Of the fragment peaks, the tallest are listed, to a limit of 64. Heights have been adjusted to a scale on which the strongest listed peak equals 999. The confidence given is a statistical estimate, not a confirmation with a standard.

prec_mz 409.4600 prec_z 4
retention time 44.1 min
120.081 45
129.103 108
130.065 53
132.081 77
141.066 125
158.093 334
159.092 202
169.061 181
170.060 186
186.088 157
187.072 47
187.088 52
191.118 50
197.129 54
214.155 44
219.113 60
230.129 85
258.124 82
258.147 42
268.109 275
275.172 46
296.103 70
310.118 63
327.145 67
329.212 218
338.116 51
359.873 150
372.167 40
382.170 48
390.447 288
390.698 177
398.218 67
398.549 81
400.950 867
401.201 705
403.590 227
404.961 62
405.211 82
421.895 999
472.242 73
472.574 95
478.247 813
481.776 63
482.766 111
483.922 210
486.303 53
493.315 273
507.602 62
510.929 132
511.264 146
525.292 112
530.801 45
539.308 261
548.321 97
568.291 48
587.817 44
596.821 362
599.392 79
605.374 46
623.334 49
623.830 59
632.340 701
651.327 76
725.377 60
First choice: NAWADIERFKEQK
Assignment confidence: 90%
Molecular formula: C73H111N21O22 | Calculated mass: 1633.8213 Da | Backbone bonds with an ion: 7 of 12 | Source protein: Sorting nexin-4 (SNX4, O95219) | Precursor neutral mass: 1633.811 Da | Residues whose order the peaks leave open: E7-E11, Q12-K13
Peak annotations:
y10^3 421.895
y10^2 632.340
y9^2 596.821
a2 158.093
y8^2 539.308
y11^3 483.922
imm W 159.092
b2-NH3 169.061
b2 186.088
y8^3 359.873
y7^2 482.766
y1-H2O 129.103
int AW-CO 230.129
parent-NH3^4 405.211
int AW 258.124
y9^3 iso1 398.549
y9^3 398.218
y12^3 507.602
parent-H2O^4 404.961
y11^2 725.377
y10-NH3^2 623.830
y10-H2O^2 623.334
int AD 187.072
y2 275.172
imm F 120.081
y9-H2O^2 587.817
y2-NH3 258.147
b3 372.167

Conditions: Sample organism: Homo sapiens. Protease for the digest: trypsin. Frag. method: HCD.